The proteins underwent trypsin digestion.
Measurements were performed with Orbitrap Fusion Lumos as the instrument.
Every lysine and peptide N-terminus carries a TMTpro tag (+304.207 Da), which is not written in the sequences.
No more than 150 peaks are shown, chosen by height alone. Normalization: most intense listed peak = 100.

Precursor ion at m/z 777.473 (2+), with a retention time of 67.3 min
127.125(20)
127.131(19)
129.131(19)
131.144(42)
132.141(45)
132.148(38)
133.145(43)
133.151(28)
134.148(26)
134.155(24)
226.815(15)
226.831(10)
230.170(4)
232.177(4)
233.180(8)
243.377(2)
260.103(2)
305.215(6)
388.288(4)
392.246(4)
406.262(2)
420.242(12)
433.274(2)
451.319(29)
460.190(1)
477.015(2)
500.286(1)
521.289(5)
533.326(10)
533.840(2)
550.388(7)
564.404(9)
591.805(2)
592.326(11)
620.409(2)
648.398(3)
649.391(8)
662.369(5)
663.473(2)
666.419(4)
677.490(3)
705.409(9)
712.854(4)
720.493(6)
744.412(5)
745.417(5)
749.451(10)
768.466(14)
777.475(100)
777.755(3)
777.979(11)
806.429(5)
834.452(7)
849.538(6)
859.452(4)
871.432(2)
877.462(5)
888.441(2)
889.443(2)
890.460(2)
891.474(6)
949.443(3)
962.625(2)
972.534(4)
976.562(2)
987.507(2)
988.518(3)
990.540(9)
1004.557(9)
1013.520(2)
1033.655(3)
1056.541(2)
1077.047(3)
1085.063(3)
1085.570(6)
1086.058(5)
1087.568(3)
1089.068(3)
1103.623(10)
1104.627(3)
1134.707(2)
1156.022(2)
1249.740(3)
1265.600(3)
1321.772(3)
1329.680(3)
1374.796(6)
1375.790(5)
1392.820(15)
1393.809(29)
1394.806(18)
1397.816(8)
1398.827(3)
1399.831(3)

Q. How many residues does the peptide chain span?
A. Peptide length = 9 residues.

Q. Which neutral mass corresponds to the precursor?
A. 1552.931 Da, calculated as (m/z − 1.00728) × 2.

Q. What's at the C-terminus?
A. Lysine (K).

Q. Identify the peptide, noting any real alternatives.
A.
1. SQ(deam)AIEGLVK, probability 99%

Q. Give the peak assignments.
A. y1 at 451.319, y2 at 550.388, y3 at 663.473, y4 at 720.493, y5 at 849.538, y6 at 962.625, y7 at 1033.655, b1 at 392.246, b2 at 521.289, b3 at 592.326, b4 at 705.409, b5 at 834.452, b6 at 891.474, b7 at 1004.557, b8 at 1103.623, a7 at 976.562, precursor-H2O++ at 768.466, precursor++ at 777.475, whole tag at 305.215, reporter at 127.125, reporter at 127.131, reporter at 129.131, reporter at 131.144, reporter at 132.141, reporter at 132.148, reporter at 133.145, reporter at 133.151, reporter at 134.148, reporter at 134.155, precursor++ isotope at 777.979, b8 isotope at 1104.627